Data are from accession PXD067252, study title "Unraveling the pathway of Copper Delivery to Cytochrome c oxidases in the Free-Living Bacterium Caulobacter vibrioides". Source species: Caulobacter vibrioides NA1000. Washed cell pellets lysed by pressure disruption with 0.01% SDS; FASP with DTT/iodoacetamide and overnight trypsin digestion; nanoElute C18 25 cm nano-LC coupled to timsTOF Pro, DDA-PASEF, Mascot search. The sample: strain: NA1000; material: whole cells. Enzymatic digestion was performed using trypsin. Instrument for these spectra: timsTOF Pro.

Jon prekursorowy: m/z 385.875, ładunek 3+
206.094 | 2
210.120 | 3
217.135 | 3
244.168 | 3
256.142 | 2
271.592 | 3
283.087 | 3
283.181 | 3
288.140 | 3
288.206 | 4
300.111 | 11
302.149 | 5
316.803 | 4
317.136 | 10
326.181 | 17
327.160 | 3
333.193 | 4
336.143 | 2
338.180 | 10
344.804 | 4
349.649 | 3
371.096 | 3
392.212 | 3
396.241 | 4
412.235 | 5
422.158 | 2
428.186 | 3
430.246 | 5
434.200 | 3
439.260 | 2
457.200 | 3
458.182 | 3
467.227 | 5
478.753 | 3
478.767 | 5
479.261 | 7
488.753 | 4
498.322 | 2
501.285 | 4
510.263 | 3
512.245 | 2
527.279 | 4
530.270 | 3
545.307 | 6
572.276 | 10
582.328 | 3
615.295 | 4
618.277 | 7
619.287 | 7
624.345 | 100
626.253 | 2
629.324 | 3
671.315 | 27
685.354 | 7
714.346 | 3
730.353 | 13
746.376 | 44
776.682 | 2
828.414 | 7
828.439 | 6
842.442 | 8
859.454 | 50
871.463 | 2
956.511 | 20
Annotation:
y6 859.454
y5 746.376
y7 956.511
y6-NH3 842.442
y3-H2O 412.235
y7++ 478.767
y3 430.246
internal PLC(cam)R 527.279
y2 333.193
Possible peptides:
- AGAPLC(cam)RPWK [99%]
Mods: carbamidomethylation on C6; Intensity explained: 29%; Species: Caulobacter vibrioides; Neutral mass: 1154.603 Da; Order taken from the database: A1-A3, C6-R7, W9-K10